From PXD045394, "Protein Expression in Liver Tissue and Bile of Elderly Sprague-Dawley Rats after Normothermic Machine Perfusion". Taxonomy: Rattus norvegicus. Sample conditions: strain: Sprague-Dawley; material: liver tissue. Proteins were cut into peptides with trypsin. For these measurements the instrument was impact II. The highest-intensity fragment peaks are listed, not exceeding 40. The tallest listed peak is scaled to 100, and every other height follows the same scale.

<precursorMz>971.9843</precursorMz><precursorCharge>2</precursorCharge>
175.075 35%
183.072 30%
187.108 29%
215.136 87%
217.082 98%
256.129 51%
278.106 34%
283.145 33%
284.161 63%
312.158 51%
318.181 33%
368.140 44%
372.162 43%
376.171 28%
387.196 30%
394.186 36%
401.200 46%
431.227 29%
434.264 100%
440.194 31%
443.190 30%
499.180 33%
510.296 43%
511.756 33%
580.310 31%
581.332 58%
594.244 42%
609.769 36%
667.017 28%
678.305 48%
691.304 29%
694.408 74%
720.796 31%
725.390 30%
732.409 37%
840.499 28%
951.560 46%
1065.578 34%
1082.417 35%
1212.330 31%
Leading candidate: DTLGAGDTFNASVIFSLSK (confidence 0.90)
Calculated mass: 1941.9684 Da
Explained intensity: 27%
Observed mass: 1941.954 Da
Peak annotations:
  217.082 b2
  312.158 b3-H2O
  434.264 y4
  581.332 y5
  694.408 y6
  951.560 y9
  1065.578 y10